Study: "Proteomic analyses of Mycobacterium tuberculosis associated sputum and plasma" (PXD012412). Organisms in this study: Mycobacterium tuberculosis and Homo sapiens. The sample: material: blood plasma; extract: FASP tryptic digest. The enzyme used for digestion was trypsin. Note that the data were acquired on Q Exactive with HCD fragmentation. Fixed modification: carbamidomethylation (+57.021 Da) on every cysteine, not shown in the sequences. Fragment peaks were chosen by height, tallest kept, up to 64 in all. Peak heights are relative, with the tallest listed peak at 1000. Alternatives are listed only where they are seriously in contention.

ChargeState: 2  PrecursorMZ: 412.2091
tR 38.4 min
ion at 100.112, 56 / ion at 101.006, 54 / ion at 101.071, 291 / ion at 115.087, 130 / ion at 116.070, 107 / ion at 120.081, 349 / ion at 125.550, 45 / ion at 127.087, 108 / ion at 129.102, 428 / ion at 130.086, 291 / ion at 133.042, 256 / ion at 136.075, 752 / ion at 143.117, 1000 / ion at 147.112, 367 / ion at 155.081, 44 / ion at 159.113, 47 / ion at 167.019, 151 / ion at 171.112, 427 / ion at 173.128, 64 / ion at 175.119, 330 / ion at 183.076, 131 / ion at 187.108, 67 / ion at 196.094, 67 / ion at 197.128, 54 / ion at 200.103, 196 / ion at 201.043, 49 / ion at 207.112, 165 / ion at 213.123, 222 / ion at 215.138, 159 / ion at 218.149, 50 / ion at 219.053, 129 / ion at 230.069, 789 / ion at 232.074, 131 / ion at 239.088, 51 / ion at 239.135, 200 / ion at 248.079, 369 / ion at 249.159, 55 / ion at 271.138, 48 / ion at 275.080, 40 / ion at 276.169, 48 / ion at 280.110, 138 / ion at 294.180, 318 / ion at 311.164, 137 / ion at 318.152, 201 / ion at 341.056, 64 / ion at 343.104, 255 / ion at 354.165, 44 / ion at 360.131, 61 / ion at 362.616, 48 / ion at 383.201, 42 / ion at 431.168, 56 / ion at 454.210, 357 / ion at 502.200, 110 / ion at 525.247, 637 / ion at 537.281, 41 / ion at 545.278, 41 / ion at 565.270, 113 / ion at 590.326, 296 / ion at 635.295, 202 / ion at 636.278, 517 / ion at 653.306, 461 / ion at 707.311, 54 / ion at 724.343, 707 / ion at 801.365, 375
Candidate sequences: {"VAQACFK": "very strong"}
Modifications: only the fixed ones | Calculated monoisotopic mass: 822.4058 Da | Precursor error: -2.6 ppm | Matched intensity: 52% | Bonds covered: 6 of 6 | Species: Homo sapiens | Precursor neutral mass: 822.404 Da
Fragment matches: immonium Q at 101.071 | immonium F at 120.081 | y1-H2O+ at 129.102 | y1-NH3+ at 130.086 | immonium C(cam) at 133.042 | a2+ at 143.117 | y1+ at 147.112 | b2+ at 171.112 | int. AQ at 200.103 | int. AC at 232.074 | int. AQA at 271.138 | y2-H2O+ at 276.169 | y2+ at 294.180 | y6-NH3++ at 354.165 | int. QAC at 360.131 | int. AQAC at 431.168 | y3+ at 454.210 | y4+ at 525.247 | y5-NH3+ at 636.278 | y5+ at 653.306 | y6-NH3+ at 707.311 | y6+ at 724.343